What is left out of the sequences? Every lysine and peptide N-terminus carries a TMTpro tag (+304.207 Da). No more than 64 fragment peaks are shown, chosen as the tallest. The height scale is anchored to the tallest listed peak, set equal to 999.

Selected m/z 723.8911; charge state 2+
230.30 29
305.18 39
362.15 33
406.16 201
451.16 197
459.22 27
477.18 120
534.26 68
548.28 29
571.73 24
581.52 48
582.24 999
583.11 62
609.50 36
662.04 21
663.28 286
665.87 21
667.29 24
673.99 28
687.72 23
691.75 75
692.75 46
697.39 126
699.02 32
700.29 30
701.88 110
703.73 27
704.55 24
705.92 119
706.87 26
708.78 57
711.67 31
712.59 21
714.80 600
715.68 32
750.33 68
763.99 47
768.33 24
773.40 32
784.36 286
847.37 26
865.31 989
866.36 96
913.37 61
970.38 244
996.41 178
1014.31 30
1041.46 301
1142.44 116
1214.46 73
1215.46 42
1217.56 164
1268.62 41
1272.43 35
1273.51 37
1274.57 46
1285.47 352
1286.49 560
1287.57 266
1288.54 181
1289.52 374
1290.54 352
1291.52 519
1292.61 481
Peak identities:
b1: 406.16
y1: 451.16
b2-H2O: 459.22
b2: 477.18
b3: 534.26
y2: 582.24
y2 13C: 583.11
b4: 663.28
y3: 697.39
prec-H2O^2: 714.80
b5: 750.33
y4: 784.36
b6-H2O: 847.37
b6: 865.31
b6 13C: 866.36
y5: 913.37
y6: 970.38
b7: 996.41
y7: 1041.46
Best candidate: TAGESDMK
Reliability: near certain
Other possibilities: n/a
Mods: only the fixed ones; Precursor mass error: -0.3 ppm; Backbone bonds with an ion: 7 of 7; Protein: Very long chain fatty acid elongase 5 (ELOVL5, Q9NYP7); Protein positions: 101-108; Neutral mass: 1445.768 Da

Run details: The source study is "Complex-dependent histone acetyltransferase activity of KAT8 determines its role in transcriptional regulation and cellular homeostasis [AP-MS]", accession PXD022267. The sample is from Homo sapiens. The sample: strain: THP-1; material: cells, anti-FLAG immunoprecipitate; treatment: anti-FLAG pull-down; mixed bait: parental, FLAG-KANSL2, FLAG-KANSL3, FLAG-KAT8. The sample was digested using trypsin. The measurements used Orbitrap Fusion Lumos as the mass spectrometer and CID for fragmentation. The fragment scans are low resolution (about ±0.5 m/z).